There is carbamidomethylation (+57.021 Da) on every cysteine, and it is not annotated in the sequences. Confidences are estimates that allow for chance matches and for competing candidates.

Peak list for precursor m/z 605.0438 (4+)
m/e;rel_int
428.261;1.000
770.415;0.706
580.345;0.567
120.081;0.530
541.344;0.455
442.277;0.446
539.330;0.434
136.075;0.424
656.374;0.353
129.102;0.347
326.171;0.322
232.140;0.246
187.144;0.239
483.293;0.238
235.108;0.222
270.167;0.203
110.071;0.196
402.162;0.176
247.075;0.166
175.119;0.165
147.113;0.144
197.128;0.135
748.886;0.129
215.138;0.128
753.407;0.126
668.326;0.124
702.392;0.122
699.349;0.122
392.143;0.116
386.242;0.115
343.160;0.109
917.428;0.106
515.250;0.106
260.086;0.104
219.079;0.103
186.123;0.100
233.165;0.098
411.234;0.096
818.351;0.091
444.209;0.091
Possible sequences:
  MDFEDLGLVDWEHHLPPPAAK (90%)
Modifications: none
Molecular formula: C111H161N27O32S
Theoretical neutral mass: 2416.1522 Da
Protein: E3 ubiquitin-protein ligase RNF181 (Rnf181, Q9CY62)
Measured neutral mass: 2416.146 Da
Annotated peaks:
imm H: 110.071
imm F: 120.081
y1-H2O+: 129.102
y1+: 147.113
a2+: 219.079
b2+: 247.075
y4+: 386.242
internal DFE: 392.143
y5+: 483.293
y6+: 580.345
y12++: 699.349
y13++: 748.886

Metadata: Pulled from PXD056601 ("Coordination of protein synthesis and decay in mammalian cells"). In terms of species, the sample is from Mus musculus. Enzyme used for proteolysis: trypsin. Fragmentation: HCD; instrument: Orbitrap Exploris 480.